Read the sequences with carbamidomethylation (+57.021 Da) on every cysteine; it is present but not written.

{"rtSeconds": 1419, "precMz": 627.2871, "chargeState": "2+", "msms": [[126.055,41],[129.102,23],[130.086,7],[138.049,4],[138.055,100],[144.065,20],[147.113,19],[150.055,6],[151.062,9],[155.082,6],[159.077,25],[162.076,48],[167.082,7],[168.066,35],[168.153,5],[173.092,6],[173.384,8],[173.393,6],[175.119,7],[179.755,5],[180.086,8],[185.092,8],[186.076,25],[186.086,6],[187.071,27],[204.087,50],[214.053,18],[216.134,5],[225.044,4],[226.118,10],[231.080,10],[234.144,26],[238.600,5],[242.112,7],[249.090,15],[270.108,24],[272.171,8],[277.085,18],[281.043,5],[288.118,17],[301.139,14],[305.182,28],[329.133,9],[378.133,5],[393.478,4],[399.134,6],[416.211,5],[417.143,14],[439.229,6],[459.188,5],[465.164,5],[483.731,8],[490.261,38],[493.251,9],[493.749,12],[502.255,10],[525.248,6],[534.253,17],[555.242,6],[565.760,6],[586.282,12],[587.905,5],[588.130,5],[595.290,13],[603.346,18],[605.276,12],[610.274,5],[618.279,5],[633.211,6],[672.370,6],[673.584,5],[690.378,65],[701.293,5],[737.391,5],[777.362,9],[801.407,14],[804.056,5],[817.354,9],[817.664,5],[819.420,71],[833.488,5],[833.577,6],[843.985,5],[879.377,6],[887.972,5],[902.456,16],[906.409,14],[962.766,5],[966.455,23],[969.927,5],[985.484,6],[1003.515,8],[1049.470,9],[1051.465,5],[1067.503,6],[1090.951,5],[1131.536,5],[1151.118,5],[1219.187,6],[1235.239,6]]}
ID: DATM(ox)ESLGQASK, 99%
Mods: oxidation on M4
Calculated monoisotopic mass: 1252.5605 Da
Precursor mass error: -0.7 ppm
Intensity explained: 41%
Bonds covered: 9 of 11
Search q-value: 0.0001
Order not shown by the fragments: D1-A2, G8-Q9
Explained peaks: 819.420 (y8), 690.378 (y7), 490.261 (y5), 305.182 (y3), 187.071 (b2), 234.144 (y2), 159.077 (a2), 270.108 (b3-H2O), 966.455 (y9), 129.102 (y1-H2O), 147.113 (y1), 603.346 (y6), 288.118 (b3), 534.253 (y10++), 902.456 (y9-CH4SO), 801.407 (y8-H2O), 417.143 (b4-H2O), 595.290 (precursor-CH4SO++), 502.255 (y10-CH4SO++), 483.731 (y9++), 130.086 (y1-NH3), 1067.503 (y10), 525.248 (y10-H2O++), 672.370 (y7-H2O), 216.134 (y2-H2O), 618.279 (precursor-H2O++), 416.211 (y4-NH3), 378.133 (int. TM(ox)E), 465.164 (int. TM(ox)ES)

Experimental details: Conditions of this sample: organism: human gut microbiota; material: fecal microbes (stool). Proteolysis was carried out with trypsin. Data were collected with HCD fragmentation on Orbitrap Fusion.